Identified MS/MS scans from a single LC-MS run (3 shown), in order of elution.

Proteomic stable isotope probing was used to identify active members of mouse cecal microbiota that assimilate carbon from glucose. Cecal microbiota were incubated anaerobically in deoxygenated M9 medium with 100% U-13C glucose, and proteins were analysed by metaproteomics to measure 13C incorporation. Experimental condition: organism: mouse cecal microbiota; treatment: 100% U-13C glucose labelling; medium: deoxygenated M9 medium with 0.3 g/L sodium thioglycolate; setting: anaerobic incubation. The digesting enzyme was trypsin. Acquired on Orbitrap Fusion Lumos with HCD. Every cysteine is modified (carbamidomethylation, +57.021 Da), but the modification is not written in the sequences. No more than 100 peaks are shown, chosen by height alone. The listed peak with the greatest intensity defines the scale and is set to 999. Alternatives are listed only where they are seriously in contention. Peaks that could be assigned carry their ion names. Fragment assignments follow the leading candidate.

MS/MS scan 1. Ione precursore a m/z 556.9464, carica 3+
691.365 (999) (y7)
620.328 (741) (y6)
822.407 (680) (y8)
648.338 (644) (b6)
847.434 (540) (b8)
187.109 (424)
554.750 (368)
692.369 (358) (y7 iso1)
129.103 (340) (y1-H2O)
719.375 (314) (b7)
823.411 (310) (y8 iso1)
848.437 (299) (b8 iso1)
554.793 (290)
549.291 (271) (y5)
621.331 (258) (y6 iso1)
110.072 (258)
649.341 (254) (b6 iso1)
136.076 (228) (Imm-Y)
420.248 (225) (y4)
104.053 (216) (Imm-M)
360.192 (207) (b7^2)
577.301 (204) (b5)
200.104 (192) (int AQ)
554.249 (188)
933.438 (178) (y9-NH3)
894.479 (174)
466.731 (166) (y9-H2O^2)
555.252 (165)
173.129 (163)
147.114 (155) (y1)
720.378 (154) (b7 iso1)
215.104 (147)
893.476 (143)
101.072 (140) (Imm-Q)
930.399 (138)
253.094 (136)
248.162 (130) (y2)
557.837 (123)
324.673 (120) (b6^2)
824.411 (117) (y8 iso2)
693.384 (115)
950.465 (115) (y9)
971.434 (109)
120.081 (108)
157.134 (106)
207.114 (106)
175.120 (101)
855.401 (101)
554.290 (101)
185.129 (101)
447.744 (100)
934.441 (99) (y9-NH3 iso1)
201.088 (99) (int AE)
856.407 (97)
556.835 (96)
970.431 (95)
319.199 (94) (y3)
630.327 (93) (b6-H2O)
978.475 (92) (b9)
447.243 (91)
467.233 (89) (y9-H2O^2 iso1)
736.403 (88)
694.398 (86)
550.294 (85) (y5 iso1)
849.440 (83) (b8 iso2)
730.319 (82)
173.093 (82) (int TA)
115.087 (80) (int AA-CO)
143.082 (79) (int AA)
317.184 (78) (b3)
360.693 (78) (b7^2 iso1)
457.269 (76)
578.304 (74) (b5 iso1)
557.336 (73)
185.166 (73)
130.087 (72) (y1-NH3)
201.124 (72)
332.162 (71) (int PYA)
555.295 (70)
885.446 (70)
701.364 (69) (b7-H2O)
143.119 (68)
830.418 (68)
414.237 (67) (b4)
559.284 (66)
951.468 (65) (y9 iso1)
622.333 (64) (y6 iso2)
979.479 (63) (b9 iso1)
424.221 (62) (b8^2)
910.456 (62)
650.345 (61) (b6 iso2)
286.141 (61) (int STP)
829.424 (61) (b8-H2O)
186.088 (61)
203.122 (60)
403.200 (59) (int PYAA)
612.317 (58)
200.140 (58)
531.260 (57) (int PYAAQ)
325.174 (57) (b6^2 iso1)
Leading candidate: KSTPYAAQMAAETATK [99%]
Modifications: none | Explained intensity: 67% | Measured neutral mass: 1667.817 Da

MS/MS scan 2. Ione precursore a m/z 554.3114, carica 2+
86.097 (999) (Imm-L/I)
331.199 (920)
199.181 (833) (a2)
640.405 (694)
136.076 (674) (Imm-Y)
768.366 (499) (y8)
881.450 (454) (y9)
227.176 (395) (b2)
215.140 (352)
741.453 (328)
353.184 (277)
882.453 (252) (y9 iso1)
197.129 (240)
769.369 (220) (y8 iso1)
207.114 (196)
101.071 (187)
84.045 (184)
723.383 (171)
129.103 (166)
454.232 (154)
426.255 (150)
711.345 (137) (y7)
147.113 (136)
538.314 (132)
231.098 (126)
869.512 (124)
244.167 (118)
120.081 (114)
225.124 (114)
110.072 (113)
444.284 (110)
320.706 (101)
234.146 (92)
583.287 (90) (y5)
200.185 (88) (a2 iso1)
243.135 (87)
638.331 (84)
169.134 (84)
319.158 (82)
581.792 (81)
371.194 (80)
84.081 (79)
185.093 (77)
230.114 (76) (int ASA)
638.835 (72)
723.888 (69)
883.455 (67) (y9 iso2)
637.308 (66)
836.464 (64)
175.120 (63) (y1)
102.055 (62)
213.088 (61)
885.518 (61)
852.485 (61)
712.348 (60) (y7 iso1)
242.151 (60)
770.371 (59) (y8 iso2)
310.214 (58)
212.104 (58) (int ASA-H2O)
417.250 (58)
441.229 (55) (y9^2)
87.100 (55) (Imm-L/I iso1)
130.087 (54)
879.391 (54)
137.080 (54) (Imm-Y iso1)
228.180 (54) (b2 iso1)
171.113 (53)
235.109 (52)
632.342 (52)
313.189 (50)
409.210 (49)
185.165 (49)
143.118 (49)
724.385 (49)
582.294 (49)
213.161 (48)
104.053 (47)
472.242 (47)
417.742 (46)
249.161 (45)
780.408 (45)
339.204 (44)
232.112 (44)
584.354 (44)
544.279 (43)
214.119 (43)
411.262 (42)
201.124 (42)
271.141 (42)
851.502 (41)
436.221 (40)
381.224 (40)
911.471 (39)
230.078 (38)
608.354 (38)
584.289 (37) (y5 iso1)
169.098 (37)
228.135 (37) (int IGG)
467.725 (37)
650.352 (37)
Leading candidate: LIIGGASAYSR [99%]
Modifications: none | Explained intensity: 39% | Measured neutral mass: 1106.608 Da

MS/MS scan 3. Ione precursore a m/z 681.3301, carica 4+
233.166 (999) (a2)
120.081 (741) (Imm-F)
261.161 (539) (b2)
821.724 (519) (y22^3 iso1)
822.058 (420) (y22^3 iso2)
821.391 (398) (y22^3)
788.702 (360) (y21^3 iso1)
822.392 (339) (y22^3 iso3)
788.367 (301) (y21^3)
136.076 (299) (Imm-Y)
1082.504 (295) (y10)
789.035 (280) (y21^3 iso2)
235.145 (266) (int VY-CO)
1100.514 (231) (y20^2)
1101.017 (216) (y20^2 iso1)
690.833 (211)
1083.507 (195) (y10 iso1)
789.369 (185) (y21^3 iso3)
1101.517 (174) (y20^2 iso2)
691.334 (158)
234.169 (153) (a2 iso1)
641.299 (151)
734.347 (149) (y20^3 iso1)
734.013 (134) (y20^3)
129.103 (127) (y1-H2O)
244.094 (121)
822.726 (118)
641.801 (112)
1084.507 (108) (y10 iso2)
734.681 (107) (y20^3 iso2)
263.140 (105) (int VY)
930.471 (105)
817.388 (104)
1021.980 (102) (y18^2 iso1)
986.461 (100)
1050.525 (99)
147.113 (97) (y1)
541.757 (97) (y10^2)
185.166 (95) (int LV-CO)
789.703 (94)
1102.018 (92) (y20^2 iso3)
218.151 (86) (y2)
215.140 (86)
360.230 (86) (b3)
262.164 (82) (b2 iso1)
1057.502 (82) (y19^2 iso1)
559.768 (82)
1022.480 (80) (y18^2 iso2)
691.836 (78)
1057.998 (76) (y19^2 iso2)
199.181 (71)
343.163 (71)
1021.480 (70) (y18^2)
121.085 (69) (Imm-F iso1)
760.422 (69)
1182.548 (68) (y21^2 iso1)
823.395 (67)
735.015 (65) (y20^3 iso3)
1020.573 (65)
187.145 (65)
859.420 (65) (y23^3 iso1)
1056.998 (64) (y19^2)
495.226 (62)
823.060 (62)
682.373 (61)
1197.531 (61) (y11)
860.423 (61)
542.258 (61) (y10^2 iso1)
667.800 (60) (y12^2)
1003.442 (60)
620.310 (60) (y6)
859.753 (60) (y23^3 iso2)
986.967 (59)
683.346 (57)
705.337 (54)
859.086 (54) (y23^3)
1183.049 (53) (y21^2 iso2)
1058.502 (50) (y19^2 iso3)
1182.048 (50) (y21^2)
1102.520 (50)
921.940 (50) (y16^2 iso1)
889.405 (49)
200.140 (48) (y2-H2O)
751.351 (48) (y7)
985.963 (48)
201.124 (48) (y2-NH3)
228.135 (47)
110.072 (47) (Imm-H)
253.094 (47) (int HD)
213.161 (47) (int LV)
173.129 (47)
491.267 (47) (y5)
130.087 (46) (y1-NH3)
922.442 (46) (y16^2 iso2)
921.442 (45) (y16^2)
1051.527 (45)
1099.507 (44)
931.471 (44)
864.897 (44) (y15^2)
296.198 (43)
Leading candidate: FLVYSAAELKEHHDPYAMEAAMAK [99%]
Modifications: none | Explained intensity: 78% | Measured neutral mass: 2721.291 Da